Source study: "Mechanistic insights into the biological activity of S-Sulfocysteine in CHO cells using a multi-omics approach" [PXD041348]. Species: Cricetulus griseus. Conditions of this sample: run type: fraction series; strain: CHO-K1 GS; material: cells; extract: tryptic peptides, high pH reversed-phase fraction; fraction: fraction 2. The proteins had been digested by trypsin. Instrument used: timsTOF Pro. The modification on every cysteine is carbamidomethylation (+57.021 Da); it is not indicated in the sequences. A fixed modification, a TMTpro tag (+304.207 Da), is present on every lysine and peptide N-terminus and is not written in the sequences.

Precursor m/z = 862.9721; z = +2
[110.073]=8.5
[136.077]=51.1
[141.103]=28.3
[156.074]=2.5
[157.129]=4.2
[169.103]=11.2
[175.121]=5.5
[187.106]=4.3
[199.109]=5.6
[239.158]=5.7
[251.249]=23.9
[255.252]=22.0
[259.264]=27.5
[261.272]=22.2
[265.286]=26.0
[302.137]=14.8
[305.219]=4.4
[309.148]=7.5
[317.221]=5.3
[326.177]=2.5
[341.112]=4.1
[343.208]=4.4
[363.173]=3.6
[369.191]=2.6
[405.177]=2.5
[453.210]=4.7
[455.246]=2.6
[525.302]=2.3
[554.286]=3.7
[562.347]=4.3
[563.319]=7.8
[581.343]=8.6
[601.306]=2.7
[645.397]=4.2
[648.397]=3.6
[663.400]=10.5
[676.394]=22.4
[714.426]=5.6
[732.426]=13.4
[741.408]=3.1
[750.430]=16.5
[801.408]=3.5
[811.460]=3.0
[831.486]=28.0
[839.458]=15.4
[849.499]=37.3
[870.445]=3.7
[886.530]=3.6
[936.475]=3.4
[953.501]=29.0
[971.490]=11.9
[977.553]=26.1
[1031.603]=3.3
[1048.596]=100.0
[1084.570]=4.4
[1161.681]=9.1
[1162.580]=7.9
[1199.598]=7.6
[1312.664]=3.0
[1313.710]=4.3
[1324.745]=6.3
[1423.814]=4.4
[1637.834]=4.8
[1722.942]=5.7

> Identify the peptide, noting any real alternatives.
GSITSVQAIYVPAD, almost certain

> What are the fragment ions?
Imm-Y	136.077
internal-SV	187.106
y3+	302.137
b3+	562.347
b4+	663.400
b5-H2O+	732.426
b5+	750.430
b6-H2O+	831.486
b6+	849.499
b7+	977.553
b8+	1048.596
b9+	1161.681
b10+	1324.745
b11+	1423.814

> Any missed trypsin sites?
It has none.

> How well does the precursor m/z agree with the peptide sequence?
m/z calculated: 862.9731. Resulting error: -1.2 ppm.

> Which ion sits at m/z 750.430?
The peak at m/z 750.430 belongs to b5+, i.e. the first 5 residues (GSITS), charge 1+.